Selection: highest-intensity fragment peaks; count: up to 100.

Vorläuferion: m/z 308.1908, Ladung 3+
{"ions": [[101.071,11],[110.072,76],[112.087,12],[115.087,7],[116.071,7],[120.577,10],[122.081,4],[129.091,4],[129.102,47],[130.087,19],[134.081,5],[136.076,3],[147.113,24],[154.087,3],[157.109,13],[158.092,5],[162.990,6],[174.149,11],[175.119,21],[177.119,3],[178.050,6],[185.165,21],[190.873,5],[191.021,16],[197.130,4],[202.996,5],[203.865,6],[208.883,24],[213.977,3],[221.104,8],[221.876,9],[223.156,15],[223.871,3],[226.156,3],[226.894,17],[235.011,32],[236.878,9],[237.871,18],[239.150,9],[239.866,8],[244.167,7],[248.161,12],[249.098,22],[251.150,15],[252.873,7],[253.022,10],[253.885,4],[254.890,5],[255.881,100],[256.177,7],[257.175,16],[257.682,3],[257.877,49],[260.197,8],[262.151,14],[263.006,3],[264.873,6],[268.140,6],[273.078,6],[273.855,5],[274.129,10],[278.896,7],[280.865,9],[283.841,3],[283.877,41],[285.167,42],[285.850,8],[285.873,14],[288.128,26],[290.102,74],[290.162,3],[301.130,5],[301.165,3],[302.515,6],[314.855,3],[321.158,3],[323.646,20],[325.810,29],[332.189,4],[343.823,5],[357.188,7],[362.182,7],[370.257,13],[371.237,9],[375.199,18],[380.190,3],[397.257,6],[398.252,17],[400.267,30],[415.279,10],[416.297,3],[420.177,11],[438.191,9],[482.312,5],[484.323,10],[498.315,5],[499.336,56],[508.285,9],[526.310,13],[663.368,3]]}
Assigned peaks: {"imm(Q)": 101.07, "imm(H)": 110.07, "imm(R-17)": 112.09, "y1-18": 129.10, "y1-17": 130.09, "b2-18^2": 134.08, "y1": 147.11, "a2": 257.18, "y2": 260.20, "b2-17": 268.14, "b2": 285.17, "prec-17^3": 302.52, "b5^2": 332.19, "a3": 370.26, "y3": 397.26, "b3": 398.25, "a4": 498.32, "y4-17": 508.29, "b4": 526.31, "b5": 663.37}
Proposed peptides: {"RQLQHLK": "strong, 95%"}
Modified residues: none; Error: -0.3 ppm; Bond coverage: 5 of 6; Protein match: Paralemmin-1 (PALM, O75781); Taxon: Homo sapiens; Order taken from the database: R1-Q2

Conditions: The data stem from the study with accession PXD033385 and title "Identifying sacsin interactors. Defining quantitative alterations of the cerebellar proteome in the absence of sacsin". Species listed for the study: Homo sapiens and Mus musculus. Conditions of this sample: strain: SH-SY5Y; material: SH-SY5Y cells differentiated into neurons; genotype: wild type; treatment: anti-sacsin immunoprecipitation; extract: sacsin immunoprecipitation eluate; method: Q Exactive HF. Proteins were subjected to digestion with trypsin. Precursors were fragmented using HCD.